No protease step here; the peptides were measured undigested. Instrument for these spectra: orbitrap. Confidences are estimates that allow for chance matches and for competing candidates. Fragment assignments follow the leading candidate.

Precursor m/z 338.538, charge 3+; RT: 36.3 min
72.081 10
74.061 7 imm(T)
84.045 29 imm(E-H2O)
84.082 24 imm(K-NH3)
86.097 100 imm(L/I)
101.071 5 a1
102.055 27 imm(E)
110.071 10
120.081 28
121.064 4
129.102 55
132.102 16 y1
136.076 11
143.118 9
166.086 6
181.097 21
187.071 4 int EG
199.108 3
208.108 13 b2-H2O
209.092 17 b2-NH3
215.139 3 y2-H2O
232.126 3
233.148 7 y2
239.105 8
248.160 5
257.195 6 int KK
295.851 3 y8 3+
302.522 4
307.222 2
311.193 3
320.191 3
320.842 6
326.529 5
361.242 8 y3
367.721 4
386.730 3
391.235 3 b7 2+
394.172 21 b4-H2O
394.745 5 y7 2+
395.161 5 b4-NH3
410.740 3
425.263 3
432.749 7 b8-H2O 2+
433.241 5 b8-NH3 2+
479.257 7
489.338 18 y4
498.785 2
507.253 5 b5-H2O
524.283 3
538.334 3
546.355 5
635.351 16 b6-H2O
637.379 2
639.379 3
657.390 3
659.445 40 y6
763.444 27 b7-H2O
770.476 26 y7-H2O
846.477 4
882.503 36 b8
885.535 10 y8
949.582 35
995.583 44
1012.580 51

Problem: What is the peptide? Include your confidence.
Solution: QPEGLKKTL - confident, 99%